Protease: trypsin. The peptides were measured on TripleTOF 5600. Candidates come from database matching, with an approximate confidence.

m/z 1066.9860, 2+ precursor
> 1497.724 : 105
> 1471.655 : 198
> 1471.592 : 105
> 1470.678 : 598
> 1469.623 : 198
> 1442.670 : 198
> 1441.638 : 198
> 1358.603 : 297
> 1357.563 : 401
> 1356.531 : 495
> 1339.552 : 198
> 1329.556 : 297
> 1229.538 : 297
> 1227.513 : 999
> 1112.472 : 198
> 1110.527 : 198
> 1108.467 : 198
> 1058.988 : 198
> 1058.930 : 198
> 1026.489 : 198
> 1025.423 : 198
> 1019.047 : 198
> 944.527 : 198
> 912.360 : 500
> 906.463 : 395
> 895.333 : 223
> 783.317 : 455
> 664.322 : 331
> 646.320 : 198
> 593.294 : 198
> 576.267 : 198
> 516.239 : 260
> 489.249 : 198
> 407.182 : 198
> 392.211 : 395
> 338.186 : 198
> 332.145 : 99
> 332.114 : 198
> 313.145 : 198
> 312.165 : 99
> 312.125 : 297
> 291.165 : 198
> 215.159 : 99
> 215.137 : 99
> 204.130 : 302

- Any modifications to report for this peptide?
  Yes. Reportable: cyclisation to pyroglutamate on the N-terminus.

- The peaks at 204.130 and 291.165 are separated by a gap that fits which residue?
  The separation is 87.035, consistent with serine (S) at residue mass 87.032.

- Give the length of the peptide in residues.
  It contains 20 residues.

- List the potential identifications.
  [Gln->pyro-Glu]-QAEAERDELSDELASNTSGK (prob. 99%)

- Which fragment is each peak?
  204.130 [y2], 291.165 [y3], 312.125 [b3], 392.211 [y4], 576.267 [y6-NH3], 593.294 [y6], 646.320 [y7-H2O], 664.322 [y7], 783.317 [b7], 895.333 [b8-NH3], 906.463 [y9], 912.360 [b8], 1112.472 [b10], 1227.513 [b11], 1339.552 [b12-NH3], 1356.531 [b12], 1441.638 [a13], 1469.623 [b13]

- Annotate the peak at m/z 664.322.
  The signal at m/z 664.322 is annotated y7: the last 7 residues (ASNTSGK), charge 1+.

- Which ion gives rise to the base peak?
  m/z 1227.513: b11, the first 11 residues (QAEAERDELSD), charge 1+.